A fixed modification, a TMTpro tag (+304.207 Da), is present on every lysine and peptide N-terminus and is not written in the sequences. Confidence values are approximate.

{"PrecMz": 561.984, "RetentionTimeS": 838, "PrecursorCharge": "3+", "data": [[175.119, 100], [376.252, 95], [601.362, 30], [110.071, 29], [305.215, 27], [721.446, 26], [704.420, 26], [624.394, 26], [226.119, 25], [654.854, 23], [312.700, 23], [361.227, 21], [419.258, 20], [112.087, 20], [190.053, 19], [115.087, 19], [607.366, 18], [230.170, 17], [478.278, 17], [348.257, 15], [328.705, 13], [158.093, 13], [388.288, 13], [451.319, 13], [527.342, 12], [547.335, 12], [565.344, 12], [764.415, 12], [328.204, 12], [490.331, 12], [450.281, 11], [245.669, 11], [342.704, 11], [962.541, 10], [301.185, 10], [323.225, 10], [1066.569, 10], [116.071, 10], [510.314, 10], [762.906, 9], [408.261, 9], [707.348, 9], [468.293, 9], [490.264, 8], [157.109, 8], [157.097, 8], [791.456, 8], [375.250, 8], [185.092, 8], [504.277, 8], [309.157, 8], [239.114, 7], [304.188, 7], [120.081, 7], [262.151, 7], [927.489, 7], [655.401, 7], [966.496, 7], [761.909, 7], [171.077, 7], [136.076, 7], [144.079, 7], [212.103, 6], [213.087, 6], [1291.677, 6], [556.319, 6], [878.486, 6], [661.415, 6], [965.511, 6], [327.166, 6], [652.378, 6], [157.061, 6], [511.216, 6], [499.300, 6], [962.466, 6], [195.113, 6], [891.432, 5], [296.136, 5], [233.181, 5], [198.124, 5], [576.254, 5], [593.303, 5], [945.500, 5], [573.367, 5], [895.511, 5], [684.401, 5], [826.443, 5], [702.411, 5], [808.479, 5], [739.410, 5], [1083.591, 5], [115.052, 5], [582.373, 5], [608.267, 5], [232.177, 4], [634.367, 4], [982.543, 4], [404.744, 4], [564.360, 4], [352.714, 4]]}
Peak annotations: y1 175.12; b1 376.25; b3 601.36; whole tag 305.22; y6 721.45; y6-NH3 704.42; y5 624.39; internal PQ 226.12; y12(2+) 654.85; y5(2+) 312.70; y6(2+) 361.23; immonium R-NH3 112.09; y5-NH3 607.37; a1 348.26; y1-NH3 158.09; y4 527.34; internal PPPVR 547.34; internal PPVR 450.28; y10-NH3 1066.57; y4-NH3 510.31; y1-H2O 157.11; internal SP-CO 157.10; y7-NH3 791.46; internal SP 185.09; internal PQT-H2O 309.16; y5-NH3(2+) 304.19; y12-NH3 1291.68; y8-NH3 878.49; y9-NH3 965.51; internal PQT 327.17; internal PP 195.11; internal PQ-CO 198.12; b7-H2O 945.50; a3 573.37; y8 895.51; b4-H2O 684.40; b4 702.41; y7 808.48; y10 1083.59; y9 982.54; y7(2+) 404.74; y6-NH3(2+) 352.71
Peptide call: APQTSSSPPPVRR (0.99)
Modifications: only the fixed ones | Formula: C66[13C]7H123N21[15N]2O22 | Theoretical neutral mass: 1682.9389 Da | Matched intensity: 57% | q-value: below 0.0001 | Protein match: Serine/arginine repetitive matrix protein 1 (SRRM1, Q8IYB3) | Protein positions: 690-702 | Organism: Homo sapiens | Order taken from the database: P2-Q3, P10-R12

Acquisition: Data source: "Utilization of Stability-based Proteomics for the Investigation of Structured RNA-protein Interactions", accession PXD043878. organism=Homo sapiens. Sample details: strain: LNCaP; material: nuclear lysate. Digestion was done with trypsin. Precursors were fragmented using HCD; instrument: Orbitrap Exploris 480.